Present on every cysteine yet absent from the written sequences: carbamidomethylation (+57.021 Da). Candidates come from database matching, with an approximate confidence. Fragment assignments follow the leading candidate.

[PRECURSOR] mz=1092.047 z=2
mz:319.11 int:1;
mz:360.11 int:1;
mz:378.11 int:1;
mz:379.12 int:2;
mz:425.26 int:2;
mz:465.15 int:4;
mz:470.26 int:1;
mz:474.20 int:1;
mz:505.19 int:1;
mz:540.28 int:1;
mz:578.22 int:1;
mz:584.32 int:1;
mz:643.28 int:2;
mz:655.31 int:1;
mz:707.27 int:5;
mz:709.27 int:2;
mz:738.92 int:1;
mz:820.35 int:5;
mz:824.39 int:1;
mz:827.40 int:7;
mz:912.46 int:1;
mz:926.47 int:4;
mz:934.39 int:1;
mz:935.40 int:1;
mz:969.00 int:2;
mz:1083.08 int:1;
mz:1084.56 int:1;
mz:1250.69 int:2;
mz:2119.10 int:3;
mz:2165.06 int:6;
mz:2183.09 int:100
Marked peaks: 425.26 [y3], 540.28 [y4], 655.31 [y5], 827.40 [y7], 926.47 [y8], 738.92 [y13++], 969.00 [y17++], 465.15 [b4], 578.22 [b5], 707.27 [b6], 820.35 [b7], 934.39 [b8], 643.28 [b6-CH4SO], 2183.09 [parent], 935.40 [b8 isotope]
Peptide matches: {"DMAM(+15.99)LEINPLIVTADDHLR": "90%", "DM(+15.99)AMLEINPLIVTADDHLR": "10%"}
Same sequence; the site is what is uncertain.
PTMs: oxidation on M4 | Explained intensity: 83% | Backbone bonds with an ion: 11 of 18 | Protein match: Succinate--CoA ligase [ADP-forming] subunit beta (sucC, B8GYZ1) | Observed mass: 2182.079 Da

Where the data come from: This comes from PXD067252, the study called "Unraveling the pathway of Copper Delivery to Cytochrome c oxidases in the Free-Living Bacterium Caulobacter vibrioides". Source species: Caulobacter vibrioides NA1000. Experimental condition: strain: NA1000; material: whole cells. Peptides were produced with trypsin as the protease. What were the spectra measured on? timsTOF Pro.